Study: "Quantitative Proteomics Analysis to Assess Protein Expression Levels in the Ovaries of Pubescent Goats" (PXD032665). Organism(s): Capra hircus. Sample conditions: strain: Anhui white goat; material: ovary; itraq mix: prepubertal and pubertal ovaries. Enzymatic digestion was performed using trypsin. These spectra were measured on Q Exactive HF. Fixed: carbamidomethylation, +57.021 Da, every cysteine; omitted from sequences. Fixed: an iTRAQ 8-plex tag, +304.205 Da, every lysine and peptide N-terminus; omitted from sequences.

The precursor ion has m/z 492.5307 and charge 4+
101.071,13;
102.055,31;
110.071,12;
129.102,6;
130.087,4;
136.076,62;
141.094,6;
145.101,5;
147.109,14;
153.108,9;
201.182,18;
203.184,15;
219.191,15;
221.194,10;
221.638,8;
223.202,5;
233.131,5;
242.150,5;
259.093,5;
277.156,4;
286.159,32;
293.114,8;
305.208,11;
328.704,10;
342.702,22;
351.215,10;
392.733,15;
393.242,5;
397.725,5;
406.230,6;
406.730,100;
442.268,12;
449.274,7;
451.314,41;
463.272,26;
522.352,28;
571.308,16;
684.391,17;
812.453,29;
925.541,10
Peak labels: 101.071 = immonium Q, 102.055 = immonium E, 110.071 = immonium H, 136.076 = immonium Y, 221.638 = b1^2+, 242.150 = int(IQ), 259.093 = int(EE), 277.156 = b2-H2O^2+, 286.159 = b2^2+, 293.114 = int(YE), 305.208 = cleaved tag, 342.702 = b3^2+, 397.725 = b4-H2O^2+, 406.730 = b4^2+, 442.268 = b1, 451.314 = y1, 463.272 = b5^2+, 522.352 = y2, 571.308 = b2, 684.391 = b3, 812.453 = b4, 925.541 = b5
Candidates:
  HEIQIYEEVAK, probability 99%
Mods: only the fixed ones; Molecular formula: C75[13C]14H143N21[15N]2O26; Calculated mass: 1966.0985 Da; Precursor mass error: -2.4 ppm; Bond coverage: 7 of 10; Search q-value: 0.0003